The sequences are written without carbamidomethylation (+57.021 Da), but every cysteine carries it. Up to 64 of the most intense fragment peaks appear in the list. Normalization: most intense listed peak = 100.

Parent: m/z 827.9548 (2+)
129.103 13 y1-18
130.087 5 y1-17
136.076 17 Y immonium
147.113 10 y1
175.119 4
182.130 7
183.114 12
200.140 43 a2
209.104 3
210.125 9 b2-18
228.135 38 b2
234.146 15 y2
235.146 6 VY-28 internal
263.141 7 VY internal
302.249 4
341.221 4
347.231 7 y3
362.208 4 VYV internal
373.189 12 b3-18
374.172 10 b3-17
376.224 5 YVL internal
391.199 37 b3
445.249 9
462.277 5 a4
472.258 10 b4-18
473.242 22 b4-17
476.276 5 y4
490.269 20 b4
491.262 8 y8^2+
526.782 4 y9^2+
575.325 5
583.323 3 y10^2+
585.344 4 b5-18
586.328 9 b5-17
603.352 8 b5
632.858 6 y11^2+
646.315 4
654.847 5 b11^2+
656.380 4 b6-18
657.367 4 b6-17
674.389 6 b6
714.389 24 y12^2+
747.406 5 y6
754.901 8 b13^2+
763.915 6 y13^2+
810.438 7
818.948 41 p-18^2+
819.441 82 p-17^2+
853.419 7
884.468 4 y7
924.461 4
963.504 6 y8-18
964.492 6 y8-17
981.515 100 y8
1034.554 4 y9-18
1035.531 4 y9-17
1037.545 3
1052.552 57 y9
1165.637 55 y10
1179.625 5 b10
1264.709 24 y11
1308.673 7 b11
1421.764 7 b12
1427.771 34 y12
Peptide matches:
1. QVYVLAPHRDELSK (confidence 0.99)
Error: +6.8 ppm
Intensity explained: 92%
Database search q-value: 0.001
Peptide ends: one end was not made by the enzyme
Residues whose order the peaks leave open: R9-D10

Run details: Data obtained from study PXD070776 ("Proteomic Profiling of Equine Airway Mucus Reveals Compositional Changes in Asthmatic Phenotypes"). Species sampled: Equus caballus. The sample: material: airway mucus from bronchoalveolar lavage fluid; extract: Alcian Blue precipitated mucus pellet, FASP tryptic digest. The enzyme used for digestion was trypsin. Fragmentation by HCD; spectra measured on Q Exactive HF.